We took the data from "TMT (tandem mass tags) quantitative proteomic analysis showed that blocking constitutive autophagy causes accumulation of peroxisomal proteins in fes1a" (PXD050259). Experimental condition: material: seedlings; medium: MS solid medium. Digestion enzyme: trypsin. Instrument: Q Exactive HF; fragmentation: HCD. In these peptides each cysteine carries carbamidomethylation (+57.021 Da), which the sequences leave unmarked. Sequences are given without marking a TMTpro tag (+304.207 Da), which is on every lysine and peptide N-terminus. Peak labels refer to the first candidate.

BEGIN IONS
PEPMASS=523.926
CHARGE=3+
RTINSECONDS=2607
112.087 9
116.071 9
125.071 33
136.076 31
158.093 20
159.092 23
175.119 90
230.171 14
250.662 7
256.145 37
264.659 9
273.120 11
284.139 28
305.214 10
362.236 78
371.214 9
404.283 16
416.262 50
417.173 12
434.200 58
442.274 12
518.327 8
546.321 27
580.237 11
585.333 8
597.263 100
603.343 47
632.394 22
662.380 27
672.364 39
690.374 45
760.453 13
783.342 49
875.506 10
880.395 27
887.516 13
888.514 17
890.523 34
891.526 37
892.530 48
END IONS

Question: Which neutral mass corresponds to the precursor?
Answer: It is 1568.756 Da, since (m/z − 1.00728) × 3 gives that value.

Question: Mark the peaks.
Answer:
  175.119 y1
  434.200 y4
  597.263 y5
  783.342 y6
  880.395 y7
  362.236 b1
  546.321 b3
  603.343 b4
  690.374 b5
  158.093 y1-NH3
  273.120 y2-NH3
  417.173 y4-NH3
  580.237 y5-NH3
  585.333 b4-H2O
  672.364 b5-H2O
  518.327 a3
  662.380 a5
  256.145 int. PW-CO
  284.139 int. PW
  112.087 immonium R-NH3
  136.076 immonium Y
  159.092 immonium W
  305.214 intact tag

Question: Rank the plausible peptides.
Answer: GPSGSPWYGSDR
Match confidence: 99%
Other possibilities: none in contention

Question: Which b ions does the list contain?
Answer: b1, b3, b4 and b5.

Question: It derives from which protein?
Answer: Chlorophyll a-b binding protein 2, chloroplastic (LHCB1.1, P0CJ48), residues 44 to 55; the same sequence is also encoded elsewhere (other genes: 8).

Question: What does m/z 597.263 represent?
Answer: At m/z 597.263 the ion is y5, which denotes the last 5 residues (YGSDR), charge 1+.

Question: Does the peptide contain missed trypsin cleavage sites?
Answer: None were missed.